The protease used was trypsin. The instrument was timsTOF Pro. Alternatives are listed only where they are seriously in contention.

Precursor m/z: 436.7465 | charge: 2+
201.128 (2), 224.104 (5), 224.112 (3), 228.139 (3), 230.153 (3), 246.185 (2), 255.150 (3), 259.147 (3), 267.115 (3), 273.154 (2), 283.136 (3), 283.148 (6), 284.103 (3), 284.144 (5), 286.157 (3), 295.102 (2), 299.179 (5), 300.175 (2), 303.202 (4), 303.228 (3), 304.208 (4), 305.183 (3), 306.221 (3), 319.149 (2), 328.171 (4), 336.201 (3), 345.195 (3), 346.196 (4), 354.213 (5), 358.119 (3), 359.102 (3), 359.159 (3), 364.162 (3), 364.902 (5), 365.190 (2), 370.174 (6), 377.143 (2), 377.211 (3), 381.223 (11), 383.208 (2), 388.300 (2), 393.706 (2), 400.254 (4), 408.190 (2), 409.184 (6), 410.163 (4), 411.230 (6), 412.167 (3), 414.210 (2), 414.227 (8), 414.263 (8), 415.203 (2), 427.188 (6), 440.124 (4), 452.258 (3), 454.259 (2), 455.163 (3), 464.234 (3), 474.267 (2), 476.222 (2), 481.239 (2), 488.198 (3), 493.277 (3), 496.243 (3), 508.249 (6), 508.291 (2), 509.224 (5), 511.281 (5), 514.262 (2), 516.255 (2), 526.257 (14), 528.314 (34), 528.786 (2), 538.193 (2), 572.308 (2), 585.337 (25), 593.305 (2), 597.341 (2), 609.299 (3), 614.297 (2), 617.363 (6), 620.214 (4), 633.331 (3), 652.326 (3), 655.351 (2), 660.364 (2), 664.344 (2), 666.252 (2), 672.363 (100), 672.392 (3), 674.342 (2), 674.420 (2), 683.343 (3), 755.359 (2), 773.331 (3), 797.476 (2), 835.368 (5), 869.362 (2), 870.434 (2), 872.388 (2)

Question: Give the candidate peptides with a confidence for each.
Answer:
- SLSGPQGVK, fairly high, 95%

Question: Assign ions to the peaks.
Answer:
246.185: y2
303.202: y3
528.314: y5
585.337: y6
672.363: y7
414.227: y4-17
511.281: y5-17
655.351: y7-17
328.171: y7-17(2+)
609.299: b7-18
370.174: int. SGPQ

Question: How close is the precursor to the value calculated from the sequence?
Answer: Error +2.4 ppm vs. calculated m/z 436.7454.

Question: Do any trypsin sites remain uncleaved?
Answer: There are none.